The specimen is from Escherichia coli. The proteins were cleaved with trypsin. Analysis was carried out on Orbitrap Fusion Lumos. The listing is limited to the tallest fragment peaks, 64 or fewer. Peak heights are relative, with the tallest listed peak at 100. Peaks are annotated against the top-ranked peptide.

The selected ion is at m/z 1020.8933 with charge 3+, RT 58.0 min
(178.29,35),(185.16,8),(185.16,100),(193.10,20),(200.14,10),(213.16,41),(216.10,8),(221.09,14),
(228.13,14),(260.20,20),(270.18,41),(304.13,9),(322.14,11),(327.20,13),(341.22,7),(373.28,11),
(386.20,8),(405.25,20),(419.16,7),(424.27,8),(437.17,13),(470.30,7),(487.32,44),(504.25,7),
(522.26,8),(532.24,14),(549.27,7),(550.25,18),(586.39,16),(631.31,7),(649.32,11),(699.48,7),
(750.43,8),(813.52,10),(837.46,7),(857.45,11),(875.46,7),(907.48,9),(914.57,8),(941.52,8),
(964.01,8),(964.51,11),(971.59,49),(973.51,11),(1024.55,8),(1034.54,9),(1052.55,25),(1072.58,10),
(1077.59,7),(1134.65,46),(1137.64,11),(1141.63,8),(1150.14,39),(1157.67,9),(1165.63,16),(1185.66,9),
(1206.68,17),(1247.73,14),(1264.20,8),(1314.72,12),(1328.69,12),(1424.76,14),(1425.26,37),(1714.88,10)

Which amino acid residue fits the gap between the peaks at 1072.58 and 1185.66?
The residue matching the gap of 113.08 is leucine or isoleucine (L/I), residue mass 113.08.

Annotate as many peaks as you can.
260.20,y2
373.28,y3
487.32,y4
586.39,y5
699.48,y6
813.52,y7
914.57,y8
971.59,y9
1134.65,y10
1247.73,y11
1150.14,y21 2+
1206.68,y22 2+
1264.20,y23 2+
1314.72,y24 2+
1424.76,y26 2+
213.16,b2
270.18,b3
649.32,b6
1072.58,b10
1185.66,b11
907.48,b17 2+
964.01,b18 2+
470.30,y4-NH3
1141.63,y21-NH3 2+
631.31,b6-H2O
185.16,a2
1157.67,a11
193.10,internal GY-CO
200.14,internal NL-CO
216.10,internal QS
221.09,internal GY
228.13,internal NL
304.13,internal GYT-H2O
322.14,internal GYT
327.20,internal NLV
341.22,internal NLL
386.20,internal GTNL
424.27,internal LPGR
437.17,internal GYTD
964.51,b18 2+ M+1
1425.26,y26 2+ M+1

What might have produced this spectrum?
VIGYTDLPGRLPTQSSQLYGTNLVNLLK [near certain]